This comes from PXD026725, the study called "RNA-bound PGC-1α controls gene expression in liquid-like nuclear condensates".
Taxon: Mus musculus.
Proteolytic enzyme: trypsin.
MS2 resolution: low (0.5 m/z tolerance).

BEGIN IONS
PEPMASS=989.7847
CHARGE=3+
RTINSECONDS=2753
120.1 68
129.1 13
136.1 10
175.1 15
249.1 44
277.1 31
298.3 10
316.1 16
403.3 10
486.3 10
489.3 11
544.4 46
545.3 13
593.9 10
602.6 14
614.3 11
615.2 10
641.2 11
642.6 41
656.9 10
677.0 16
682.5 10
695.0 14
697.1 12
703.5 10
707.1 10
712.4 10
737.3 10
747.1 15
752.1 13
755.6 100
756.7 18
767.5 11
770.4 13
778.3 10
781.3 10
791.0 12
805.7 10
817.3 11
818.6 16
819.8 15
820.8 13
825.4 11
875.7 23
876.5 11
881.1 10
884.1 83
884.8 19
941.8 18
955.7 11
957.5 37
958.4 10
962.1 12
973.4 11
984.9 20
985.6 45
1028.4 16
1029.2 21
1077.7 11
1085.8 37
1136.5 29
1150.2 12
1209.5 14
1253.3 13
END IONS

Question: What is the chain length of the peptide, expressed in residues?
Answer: The peptide has 28 residues.

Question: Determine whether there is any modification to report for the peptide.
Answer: No modifications to list.

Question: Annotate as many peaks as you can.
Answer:
* 175.1 = y1
* 544.4 = y5
* 957.5 = y10
* 642.6 = y13^2
* 707.1 = y14^2
* 755.6 = y15^2
* 884.1 = y17^2
* 941.8 = y18^2
* 984.9 = y19^2
* 1028.4 = y20^2
* 1085.8 = y21^2
* 1136.5 = y22^2
* 277.1 = b2
* 697.1 = b6
* 778.3 = b14^2
* 249.1 = a2
* 1253.3 = y24^2 or b24-18^2
* 120.1 = F immonium
* 545.3 = y5+i
* 958.4 = y10+i

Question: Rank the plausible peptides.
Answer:
  FEEGSFTNSSDQEPEGLRPSGGDVQAAR [0.99]